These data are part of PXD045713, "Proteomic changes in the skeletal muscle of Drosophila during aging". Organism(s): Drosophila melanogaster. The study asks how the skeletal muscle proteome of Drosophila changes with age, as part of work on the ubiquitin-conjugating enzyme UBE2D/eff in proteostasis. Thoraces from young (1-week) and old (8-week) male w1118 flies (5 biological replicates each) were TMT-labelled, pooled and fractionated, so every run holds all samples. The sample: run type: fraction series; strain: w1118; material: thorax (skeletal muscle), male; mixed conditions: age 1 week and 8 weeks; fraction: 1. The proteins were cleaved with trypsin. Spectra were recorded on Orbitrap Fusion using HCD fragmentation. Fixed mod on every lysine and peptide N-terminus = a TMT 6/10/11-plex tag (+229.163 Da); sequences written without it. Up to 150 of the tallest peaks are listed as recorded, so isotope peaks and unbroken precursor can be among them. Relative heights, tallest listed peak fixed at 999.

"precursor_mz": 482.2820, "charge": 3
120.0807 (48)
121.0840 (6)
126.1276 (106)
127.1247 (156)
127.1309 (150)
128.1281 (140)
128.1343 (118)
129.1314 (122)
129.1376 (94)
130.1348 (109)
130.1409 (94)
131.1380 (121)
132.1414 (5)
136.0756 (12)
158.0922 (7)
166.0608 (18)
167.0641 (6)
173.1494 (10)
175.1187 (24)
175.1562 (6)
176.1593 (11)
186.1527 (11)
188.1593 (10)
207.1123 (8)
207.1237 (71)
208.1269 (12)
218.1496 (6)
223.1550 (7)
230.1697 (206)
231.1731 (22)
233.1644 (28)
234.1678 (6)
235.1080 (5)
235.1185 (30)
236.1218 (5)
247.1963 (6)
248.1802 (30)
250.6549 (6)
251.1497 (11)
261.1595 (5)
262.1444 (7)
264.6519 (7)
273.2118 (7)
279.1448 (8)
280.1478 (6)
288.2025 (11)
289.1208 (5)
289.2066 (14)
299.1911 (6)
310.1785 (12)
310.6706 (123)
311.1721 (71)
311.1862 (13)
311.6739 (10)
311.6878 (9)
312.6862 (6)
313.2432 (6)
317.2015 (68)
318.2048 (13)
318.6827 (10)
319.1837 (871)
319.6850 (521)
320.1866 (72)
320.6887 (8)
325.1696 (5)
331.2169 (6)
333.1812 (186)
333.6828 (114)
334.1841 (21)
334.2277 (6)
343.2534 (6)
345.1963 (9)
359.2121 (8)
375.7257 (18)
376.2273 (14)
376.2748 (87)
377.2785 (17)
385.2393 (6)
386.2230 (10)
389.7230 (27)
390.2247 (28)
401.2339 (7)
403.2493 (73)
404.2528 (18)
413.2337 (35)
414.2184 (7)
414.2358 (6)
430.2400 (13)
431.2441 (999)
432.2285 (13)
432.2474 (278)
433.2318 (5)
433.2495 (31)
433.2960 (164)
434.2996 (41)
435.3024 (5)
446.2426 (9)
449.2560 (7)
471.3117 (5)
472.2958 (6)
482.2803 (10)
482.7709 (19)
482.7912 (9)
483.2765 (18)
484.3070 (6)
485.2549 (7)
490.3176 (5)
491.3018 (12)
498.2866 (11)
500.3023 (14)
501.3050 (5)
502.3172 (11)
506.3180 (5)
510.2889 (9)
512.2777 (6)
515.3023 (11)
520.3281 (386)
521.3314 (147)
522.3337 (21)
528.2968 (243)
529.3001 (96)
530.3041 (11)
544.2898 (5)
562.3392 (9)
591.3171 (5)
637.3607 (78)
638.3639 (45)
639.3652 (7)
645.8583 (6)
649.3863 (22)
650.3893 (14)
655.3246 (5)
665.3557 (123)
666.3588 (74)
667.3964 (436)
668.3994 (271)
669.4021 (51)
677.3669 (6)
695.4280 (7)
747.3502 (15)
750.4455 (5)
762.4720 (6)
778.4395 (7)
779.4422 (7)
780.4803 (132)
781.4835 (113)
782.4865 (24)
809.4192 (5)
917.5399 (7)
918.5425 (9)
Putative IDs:
* SNPHLFSGK	firm
Modifications: only the fixed ones
Formula: C60[13C]8H107N15[15N]2O17
Explained intensity: 73%
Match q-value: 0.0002
Stretches of unproven order: none
Fragment annotation: 120.0807 [immonium F]; 121.0840 [immonium F M+1]; 126.1276 [reporter]; 127.1247 [reporter]; 127.1309 [reporter]; 128.1281 [reporter]; 128.1343 [reporter]; 129.1314 [reporter]; 129.1376 [reporter]; 130.1348 [reporter]; 130.1409 [reporter]; 131.1380 [reporter]; 132.1414 [reporter M+1]; 207.1123 [internal FS-CO]; 207.1237 [internal PH-CO]; 208.1269 [internal PH-CO M+1]; 223.1550 [internal HL-CO]; 230.1697 [tag ion]; 231.1731 [tag ion M+1]; 233.1644 [internal LF-CO]; 234.1678 [internal LF-CO M+1]; 235.1080 [internal FS]; 235.1185 [internal PH]; 236.1218 [internal PH M+1]; 251.1497 [internal HL]; 261.1595 [internal LF]; 289.2066 [a1]; 317.2015 [b1]; 318.2048 [b1 M+1]; 333.1812 [b4^2+]; 333.6828 [b4^2+ M+1]; 334.1841 [b4^2+ M+2]; 376.2748 [y1]; 377.2785 [y1 M+1]; 389.7230 [b5^2+]; 403.2493 [a2]; 404.2528 [a2 M+1]; 413.2337 [b2-H2O]; 414.2184 [b2-NH3]; 414.2358 [b2-H2O M+1]; 431.2441 [b2]; 432.2474 [b2 M+1]; 433.2495 [b2 M+2]; 433.2960 [y2]; 434.2996 [y2 M+1]; 435.3024 [y2 M+2]; 482.2803 [precursor^3+]; 500.3023 [a3]; 501.3050 [a3 M+1]; 502.3172 [y3-H2O]; 510.2889 [b3-H2O]; 520.3281 [y3]; 521.3314 [y3 M+1]; 522.3337 [y3 M+2]; 528.2968 [b3]; 529.3001 [b3 M+1]; 530.3041 [b3 M+2]; 637.3607 [a4]; 638.3639 [a4 M+1]; 639.3652 [a4 M+2]; 649.3863 [y4-H2O]; 650.3893 [y4-H2O M+1]; 665.3557 [b4]; 666.3588 [b4 M+1]; 667.3964 [y4]; 668.3994 [y4 M+1]; 669.4021 [y4 M+2]; 750.4455 [a5]; 762.4720 [y5-H2O]; 778.4395 [b5]; 779.4422 [b5 M+1]; 780.4803 [y5]; 781.4835 [y5 M+1]; 782.4865 [y5 M+2]; 917.5399 [y6]